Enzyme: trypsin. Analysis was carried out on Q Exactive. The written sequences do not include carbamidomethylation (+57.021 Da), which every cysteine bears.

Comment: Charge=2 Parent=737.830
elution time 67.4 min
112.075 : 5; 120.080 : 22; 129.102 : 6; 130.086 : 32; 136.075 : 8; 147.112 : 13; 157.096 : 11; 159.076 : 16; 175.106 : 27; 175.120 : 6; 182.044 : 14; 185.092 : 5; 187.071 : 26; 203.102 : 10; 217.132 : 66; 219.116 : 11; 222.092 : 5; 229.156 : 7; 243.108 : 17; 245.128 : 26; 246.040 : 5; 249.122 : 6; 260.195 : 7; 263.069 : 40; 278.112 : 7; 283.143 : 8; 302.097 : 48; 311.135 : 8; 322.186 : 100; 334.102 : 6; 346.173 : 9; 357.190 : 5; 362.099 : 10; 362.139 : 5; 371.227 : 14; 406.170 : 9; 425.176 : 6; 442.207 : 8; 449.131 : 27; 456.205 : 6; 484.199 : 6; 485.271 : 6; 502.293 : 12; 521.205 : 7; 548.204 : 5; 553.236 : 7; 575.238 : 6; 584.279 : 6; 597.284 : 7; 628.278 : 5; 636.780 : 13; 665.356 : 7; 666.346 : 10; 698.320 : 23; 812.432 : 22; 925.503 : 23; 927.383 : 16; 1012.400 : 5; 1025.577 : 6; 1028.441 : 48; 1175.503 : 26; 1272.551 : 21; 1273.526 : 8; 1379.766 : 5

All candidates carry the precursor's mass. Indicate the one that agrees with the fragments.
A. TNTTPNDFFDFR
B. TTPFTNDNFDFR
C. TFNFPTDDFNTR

B

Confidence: 99%
What each peak is:
322.186 → y(2)+
1028.441 → y(8)+
175.106 → a(2)+
1175.503 → y(9)+
698.320 → y(5)+
120.080 → Imm-F
1272.551 → y(10)+
927.383 → y(7)+
636.780 → y(10)++
203.102 → b(2)+
346.173 → int TPF
175.120 → y(1)+
575.238 → int PFTND
584.279 → y(4)+
185.092 → b(2)-H2O+
Looks chimeric with: DADM[Oxidation]VIFYNQIK, 2+, precursor 736.85. Ions: y(1)+ 147.112, b(2)+ 187.071, y(2)+ 260.195, b(3)+ 302.097, b(4)+ 449.131, y(4)+ 502.293, y(5)+ 665.356, y(7)+ 925.503